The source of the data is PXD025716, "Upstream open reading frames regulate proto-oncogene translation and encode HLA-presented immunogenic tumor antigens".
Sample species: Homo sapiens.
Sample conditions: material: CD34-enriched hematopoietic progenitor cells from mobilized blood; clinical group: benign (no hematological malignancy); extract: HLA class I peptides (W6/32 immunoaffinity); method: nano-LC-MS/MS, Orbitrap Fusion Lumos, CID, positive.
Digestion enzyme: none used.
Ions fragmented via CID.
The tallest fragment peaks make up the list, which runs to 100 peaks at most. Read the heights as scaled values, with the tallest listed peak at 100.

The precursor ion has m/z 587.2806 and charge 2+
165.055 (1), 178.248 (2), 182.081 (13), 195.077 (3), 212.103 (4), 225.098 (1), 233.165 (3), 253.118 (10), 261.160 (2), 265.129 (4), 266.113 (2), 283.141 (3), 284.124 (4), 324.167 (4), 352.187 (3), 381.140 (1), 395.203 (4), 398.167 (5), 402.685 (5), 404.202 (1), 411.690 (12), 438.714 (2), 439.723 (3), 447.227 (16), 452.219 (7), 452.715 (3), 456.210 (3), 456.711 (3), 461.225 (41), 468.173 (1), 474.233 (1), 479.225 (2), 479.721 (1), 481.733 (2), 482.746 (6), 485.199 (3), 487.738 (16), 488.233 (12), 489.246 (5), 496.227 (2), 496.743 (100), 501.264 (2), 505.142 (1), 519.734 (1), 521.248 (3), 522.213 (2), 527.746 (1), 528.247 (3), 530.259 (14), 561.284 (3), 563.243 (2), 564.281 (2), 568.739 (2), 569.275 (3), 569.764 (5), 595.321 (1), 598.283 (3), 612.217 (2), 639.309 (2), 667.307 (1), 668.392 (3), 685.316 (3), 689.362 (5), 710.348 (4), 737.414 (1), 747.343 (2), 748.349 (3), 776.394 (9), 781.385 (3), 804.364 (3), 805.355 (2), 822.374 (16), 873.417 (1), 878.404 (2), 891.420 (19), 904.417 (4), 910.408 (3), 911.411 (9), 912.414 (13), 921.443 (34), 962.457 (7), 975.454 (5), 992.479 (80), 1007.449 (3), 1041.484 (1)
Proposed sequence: NPADSISHVAY
Reliability: 99%
Could also be: none
PTMs: none
Molecular formula: C51H76N14O18
Theoretical neutral mass: 1172.5462 Da
Bond coverage: 10 of 10
Residues whose order the peaks leave open: none
Labelled peaks:
- 182.081: y1
- 253.118: y2
- 352.187: y3
- 489.246: y4
- 689.362: y6
- 776.394: y7
- 891.420: y8
- 962.457: y9
- 481.733: y9(2+)
- 530.259: y10(2+)
- 212.103: b2
- 283.141: b3
- 398.167: b4
- 485.199: b5
- 598.283: b6
- 685.316: b7
- 822.374: b8
- 411.690: b8(2+)
- 921.443: b9
- 461.225: b9(2+)
- 992.479: b10
- 496.743: b10(2+)
- 873.417: y8-H2O
- 195.077: b2-NH3
- 265.129: b3-H2O
- 266.113: b3-NH3
- 381.140: b4-NH3
- 468.173: b5-NH3
- 667.307: b7-H2O
- 804.364: b8-H2O
- 805.355: b8-NH3
- 402.685: b8-H2O(2+)
- 904.417: b9-NH3
- 452.219: b9-H2O(2+)
- 452.715: b9-NH3(2+)
- 975.454: b10-NH3
- 487.738: b10-H2O(2+)
- 488.233: b10-NH3(2+)
- 225.098: SH internal
- 284.124: PAD internal
- 324.167: SHV internal
- 395.203: SHVA internal